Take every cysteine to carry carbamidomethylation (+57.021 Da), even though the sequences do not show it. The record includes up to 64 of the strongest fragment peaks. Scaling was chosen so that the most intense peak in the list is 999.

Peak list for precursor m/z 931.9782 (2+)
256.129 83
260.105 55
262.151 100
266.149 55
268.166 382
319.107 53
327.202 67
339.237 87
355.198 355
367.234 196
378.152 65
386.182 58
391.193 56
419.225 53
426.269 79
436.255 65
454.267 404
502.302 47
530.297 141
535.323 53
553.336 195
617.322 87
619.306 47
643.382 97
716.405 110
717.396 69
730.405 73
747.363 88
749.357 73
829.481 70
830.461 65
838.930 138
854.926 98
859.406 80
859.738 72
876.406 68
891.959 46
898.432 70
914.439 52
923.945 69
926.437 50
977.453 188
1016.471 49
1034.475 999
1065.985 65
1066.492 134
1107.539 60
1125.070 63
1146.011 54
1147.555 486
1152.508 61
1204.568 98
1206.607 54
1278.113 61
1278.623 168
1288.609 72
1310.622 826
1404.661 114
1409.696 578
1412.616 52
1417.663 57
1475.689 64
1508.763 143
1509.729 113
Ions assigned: 262.15 y2 +SR, 391.19 y3 +E, 619.31 y5 +EV, 747.36 y6 +Q, 876.41 y7 +E, 977.45 y8 +T, 1034.48 y9 +G, 1147.56 y10 +I, 1310.62 y11 +Y, 1409.70 y12 +V, 1508.76 y13 +V, 838.93 y15^2+ +PA, 355.20 b4, 454.27 b5 +V, 553.34 b6 +V, 716.41 b7 +Y, 829.48 b8 +I, 1016.47 y9-H2O, 266.15 b3-H2O, 436.26 b5-H2O, 535.32 b6-H2O, 327.20 a4, 426.27 a5, 256.13 int(SPA), 268.17 int(PAV), 367.23 int(PAVV), 530.30 int(PAVVY), 643.38 int(PAVVYI)
Potential peptides:
#1 VSPAVVYIGTEQEVESR - confident, 99%
Mods: none
Molecular formula: C81H131N21O29
Error: -0.2 ppm
Explained intensity: 70%
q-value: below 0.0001
Organism: Myxococcus xanthus
Measured neutral mass: 1861.942 Da

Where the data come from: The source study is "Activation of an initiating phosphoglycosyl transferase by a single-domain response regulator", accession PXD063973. Biological source: Myxococcus xanthus DK 1622. Proteins were cut into peptides with trypsin. Spectra from Orbitrap Exploris 480, fragmentation method HCD.